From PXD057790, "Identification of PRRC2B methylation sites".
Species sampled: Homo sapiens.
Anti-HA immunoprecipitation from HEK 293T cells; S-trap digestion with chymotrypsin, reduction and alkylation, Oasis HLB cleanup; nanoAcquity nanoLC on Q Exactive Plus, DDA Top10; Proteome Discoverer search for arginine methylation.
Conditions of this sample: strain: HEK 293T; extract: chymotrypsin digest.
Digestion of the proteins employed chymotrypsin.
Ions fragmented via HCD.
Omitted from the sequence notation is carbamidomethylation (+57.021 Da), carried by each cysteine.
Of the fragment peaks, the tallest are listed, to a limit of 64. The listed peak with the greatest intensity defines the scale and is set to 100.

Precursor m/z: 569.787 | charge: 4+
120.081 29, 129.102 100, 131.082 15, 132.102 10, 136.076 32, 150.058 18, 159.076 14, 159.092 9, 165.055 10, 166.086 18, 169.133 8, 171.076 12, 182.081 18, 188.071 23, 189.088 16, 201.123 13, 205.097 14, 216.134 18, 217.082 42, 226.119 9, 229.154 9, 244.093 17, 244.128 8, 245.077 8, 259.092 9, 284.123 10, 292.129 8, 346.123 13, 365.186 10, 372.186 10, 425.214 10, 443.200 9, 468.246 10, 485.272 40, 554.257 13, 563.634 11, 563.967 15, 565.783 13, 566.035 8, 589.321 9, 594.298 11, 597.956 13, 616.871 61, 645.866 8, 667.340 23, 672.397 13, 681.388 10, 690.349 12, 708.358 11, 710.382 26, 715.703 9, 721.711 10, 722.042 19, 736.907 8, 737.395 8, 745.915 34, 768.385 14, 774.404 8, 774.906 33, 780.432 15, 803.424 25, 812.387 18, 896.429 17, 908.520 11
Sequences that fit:
* KDQLPADECNKLKEEISKM, 90%
PTMs: only the fixed ones; Cleavages seen: 8 of 18; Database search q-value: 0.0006; Source protein: Stress-70 protein, mitochondrial (HSPA9, P38646); Position in protein: 600-618; Stretches of unproven order: K1-D2, P5-A6, C9-I16, S17-K18
Interpreted peaks: 150.058 is y1+ +M, 365.186 is y3+ +SK, 690.349 is y11++, 812.387 is y13++ +DE, 896.429 is y15++ +PA, 597.956 is y15+++, 244.128 is b2+ +KD, 372.186 is b3+ +Q, 485.272 is b4+ +L, 768.385 is b7+ +PAD, 226.119 is b2-H2O+, 468.246 is b4-NH3+, 216.134 is a2+